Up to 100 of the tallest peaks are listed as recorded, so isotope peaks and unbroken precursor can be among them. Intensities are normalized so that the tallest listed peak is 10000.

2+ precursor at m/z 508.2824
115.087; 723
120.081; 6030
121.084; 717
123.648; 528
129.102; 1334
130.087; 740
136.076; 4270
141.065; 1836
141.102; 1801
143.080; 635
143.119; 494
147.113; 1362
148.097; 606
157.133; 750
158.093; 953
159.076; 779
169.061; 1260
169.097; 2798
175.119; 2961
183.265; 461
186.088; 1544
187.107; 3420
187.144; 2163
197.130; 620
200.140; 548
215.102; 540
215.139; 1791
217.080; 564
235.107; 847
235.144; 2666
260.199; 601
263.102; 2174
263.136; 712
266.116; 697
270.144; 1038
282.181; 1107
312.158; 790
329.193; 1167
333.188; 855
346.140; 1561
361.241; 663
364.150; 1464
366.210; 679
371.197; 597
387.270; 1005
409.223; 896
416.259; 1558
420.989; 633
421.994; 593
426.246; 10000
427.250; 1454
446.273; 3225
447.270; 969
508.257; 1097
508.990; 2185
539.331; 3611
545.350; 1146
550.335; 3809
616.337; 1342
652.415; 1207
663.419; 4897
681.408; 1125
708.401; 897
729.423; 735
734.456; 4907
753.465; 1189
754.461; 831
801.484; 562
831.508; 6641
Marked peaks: 120.081 (immonium F) | 121.084 (immonium F M+1) | 158.093 (y1-17) | 175.119 (y1) | 235.107 (a2) | 263.102 (b2) | 329.193 (y3) | 346.140 (b3-18) | 364.150 (b3) | 409.223 (y4-17) | 426.246 (y4) | 427.250 (y4 M+1) | 539.331 (y5) | 652.415 (y6) | 753.465 (y7)
Proposed peptides:
#1 FDTLLPPGR | 99%
Formula: C47H74N12O13
Precursor error: +0.4 ppm
Intensity explained: 31%
Cleavages seen: 6 of 8
Source protein: Rab9 effector protein with kelch motifs (RABEPK, Q7Z6M1)
Position in protein: 285-293
Species: Homo sapiens

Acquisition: Taxon: Homo sapiens. The digestion used trypsin. Which instrument and fragmentation? Orbitrap Fusion Lumos and HCD.